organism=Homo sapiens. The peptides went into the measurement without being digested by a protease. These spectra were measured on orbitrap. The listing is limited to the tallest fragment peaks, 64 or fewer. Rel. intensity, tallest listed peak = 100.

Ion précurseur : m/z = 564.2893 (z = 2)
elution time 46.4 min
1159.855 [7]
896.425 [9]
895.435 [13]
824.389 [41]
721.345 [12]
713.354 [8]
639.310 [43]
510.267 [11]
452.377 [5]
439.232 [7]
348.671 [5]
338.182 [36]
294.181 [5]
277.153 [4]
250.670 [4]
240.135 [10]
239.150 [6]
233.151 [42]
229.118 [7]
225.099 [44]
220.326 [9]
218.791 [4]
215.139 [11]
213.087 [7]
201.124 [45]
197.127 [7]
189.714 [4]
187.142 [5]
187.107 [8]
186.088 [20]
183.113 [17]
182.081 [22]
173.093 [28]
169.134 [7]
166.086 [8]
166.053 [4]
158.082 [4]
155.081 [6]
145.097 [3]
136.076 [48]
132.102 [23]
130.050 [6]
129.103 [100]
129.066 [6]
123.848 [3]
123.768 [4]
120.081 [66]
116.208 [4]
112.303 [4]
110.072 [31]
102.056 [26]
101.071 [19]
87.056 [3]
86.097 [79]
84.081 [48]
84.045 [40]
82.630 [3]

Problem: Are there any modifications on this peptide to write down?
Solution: Negative.

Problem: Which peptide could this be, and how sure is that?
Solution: SHLTAEGQATL [very strong]

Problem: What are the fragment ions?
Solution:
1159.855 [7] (n/a)
896.425 [9] (n/a)
895.435 [13] (b9)
824.389 [41] (b8)
721.345 [12] (n/a)
713.354 [8] (n/a)
639.310 [43] (b6)
510.267 [11] (b5)
452.377 [5] (n/a)
439.232 [7] (b4)
348.671 [5] (b7(2+))
338.182 [36] (b3)
294.181 [5] (n/a)
277.153 [4] (n/a)
250.670 [4] (n/a)
240.135 [10] (n/a)
239.150 [6] (n/a)
233.151 [42] (y2)
229.118 [7] (n/a)
225.099 [44] (b2)
220.326 [9] (n/a)
218.791 [4] (n/a)
215.139 [11] (y2-H2O)
213.087 [7] (n/a)
201.124 [45] (n/a)
197.127 [7] (n/a)
189.714 [4] (n/a)
187.142 [5] (n/a)
187.107 [8] (n/a)
186.088 [20] (n/a)
183.113 [17] (n/a)
182.081 [22] (n/a)
173.093 [28] (n/a)
169.134 [7] (n/a)
166.086 [8] (n/a)
166.053 [4] (n/a)
158.082 [4] (n/a)
155.081 [6] (n/a)
145.097 [3] (n/a)
136.076 [48] (n/a)
132.102 [23] (y1)
130.050 [6] (n/a)
129.103 [100] (n/a)
129.066 [6] (n/a)
123.848 [3] (n/a)
123.768 [4] (n/a)
120.081 [66] (n/a)
116.208 [4] (n/a)
112.303 [4] (n/a)
110.072 [31] (Imm-H)
102.056 [26] (Imm-E)
101.071 [19] (Imm-Q)
87.056 [3] (n/a)
86.097 [79] (Imm-L/I)
84.081 [48] (n/a)
84.045 [40] (Imm-E-H2O)
82.630 [3] (n/a)

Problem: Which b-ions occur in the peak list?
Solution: b2, b3, b4, b5, b6, b7, b8 and b9.